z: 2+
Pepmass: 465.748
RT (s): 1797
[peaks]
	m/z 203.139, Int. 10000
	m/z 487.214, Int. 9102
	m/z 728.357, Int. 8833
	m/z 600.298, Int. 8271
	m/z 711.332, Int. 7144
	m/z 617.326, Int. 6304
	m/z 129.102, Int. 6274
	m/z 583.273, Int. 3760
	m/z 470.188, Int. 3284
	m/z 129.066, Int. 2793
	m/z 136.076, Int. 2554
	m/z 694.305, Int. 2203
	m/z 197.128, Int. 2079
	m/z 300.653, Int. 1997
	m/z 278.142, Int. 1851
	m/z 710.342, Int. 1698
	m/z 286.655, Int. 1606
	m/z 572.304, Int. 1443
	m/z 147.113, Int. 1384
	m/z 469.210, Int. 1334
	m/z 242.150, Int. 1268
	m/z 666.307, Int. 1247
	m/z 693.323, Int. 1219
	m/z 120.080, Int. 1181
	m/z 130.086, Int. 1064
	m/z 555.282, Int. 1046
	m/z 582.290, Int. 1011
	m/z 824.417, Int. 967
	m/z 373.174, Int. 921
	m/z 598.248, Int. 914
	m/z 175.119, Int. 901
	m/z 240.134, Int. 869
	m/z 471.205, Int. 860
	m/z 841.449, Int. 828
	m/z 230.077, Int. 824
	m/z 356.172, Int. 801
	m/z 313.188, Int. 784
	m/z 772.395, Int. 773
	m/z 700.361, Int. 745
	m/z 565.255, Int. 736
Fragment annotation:
ion	m/z
y2	203.139
b3	373.174
b4	487.214
b5	600.298
b5^2+	300.653
b6	728.357
y3-18	313.188
b2-18	240.134
b4-17	470.188
b5-18	582.290
b5-17	583.273
b6-18	710.342
b6-17	711.332
b6-17^2+	356.172
b7-17	824.417
a5	572.304
a6	700.361
int DN	230.077
int LQ	242.150
Suggested sequence: KEDNLQLA [secure, 99%]
Modifications: none; Monoisotopic mass: 929.4818 Da; Observed mass: 929.481 Da; Cleavage: one end was not made by the enzyme; Order taken from the database: K1-D3, L7-A8

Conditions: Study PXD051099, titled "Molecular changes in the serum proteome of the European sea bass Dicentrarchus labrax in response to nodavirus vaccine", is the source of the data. The sample is from Dicentrarchus labrax. Experimental condition: material: blood serum. The proteins were cleaved with trypsin. Instrument | Orbitrap Exploris 480.